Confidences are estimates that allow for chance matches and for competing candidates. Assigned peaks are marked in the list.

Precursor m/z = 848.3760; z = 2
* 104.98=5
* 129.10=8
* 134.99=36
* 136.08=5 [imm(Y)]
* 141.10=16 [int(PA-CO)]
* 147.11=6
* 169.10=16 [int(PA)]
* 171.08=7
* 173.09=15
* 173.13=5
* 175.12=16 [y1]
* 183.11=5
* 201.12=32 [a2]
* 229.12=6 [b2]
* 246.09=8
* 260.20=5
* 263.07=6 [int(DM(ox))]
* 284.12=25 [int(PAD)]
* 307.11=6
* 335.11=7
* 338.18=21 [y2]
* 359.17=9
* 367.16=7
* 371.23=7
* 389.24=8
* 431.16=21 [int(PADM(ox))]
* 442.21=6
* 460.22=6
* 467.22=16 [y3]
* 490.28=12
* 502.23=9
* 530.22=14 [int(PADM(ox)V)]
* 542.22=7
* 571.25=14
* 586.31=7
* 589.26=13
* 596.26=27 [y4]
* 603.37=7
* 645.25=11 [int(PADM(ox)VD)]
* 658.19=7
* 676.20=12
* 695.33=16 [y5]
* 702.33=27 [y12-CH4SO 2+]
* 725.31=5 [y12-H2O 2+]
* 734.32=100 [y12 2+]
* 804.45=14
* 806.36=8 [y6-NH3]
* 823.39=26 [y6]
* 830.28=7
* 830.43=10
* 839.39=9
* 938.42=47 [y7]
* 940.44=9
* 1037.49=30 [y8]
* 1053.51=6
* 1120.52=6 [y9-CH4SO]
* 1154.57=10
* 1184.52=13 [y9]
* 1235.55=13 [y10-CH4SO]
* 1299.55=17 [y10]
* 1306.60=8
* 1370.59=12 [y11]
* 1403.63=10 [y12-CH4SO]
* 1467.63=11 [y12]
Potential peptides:
* EVPADM(ox)VDQVEEYR (prob. 99%)
Modified residues: oxidation on M6
Molecular formula: C71H110N18O28S
Calculated monoisotopic mass: 1694.7458 Da
Precursor mass error: -4.9 ppm
Bonds covered: 12 of 13
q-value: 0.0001
Protein match: Elongation factor G 2 (fusA2, Q9KPM5)
Taxon: Vibrio cholerae
Precursor neutral mass: 1694.737 Da
Order taken from the database: E1-V2

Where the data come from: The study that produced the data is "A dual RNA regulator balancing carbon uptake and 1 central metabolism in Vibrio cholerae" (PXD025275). Taxonomy: Vibrio cholerae O1 biovar El Tor str. N16961. Co-immunoprecipitation proteomics to identify proteins binding the small protein VcdP in Vibrio cholerae. Wild-type cells carrying an empty vector control or a SPA-tagged VcdP over-expression plasmid were pulled down with anti-FLAG antibody, in three replicates each. Conditions of this sample: material: cell lysate immunoprecipitate; genotype: wild type with SPA-tagged vcdP over-expression plasmid; treatment: anti-FLAG pull-down; medium: LB; time: mid-log phase. The digest was prepared with trypsin. MS/MS on Q Exactive Plus, fragmentation by HCD.